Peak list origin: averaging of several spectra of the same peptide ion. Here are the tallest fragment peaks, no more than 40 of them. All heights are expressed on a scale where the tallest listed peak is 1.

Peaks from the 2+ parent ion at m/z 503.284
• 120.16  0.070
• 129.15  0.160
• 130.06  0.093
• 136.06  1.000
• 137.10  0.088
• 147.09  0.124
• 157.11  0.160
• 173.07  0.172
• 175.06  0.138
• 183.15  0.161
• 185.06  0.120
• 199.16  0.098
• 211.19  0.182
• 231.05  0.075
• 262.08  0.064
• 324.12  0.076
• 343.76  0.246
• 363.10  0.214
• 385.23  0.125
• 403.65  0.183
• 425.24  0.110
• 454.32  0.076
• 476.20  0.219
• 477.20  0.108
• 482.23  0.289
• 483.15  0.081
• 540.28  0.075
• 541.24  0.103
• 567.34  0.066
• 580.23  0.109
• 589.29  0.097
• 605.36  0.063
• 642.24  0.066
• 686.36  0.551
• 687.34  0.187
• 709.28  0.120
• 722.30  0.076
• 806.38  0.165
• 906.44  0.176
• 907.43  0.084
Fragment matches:
* 129.15 = a(2) or y(1)-H2O
* 136.06 = immonium Y
* 147.09 = y(1)
* 157.11 = b(2)
* 262.08 = y(2)
* 343.76 = y(6)++
* 363.10 = y(3)
* 425.24 = y(7)++
* 476.20 = y(4)
* 589.29 = y(5)
* 686.36 = y(6)
* 687.34 = y(6) M+1
* 906.44 = y(8)
* 907.43 = y(8) M+1
Match: VGYPIITDK, 99%
PTMs: none | Calculated mass: 1004.5542 Da | Matched intensity: 53% | Backbone bonds with an ion: 8 of 8 | Order taken from the database: none

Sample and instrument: Organism: Zea mays. Method used for fragmentation: HCD. MS2 resolution: low (0.5 m/z tolerance).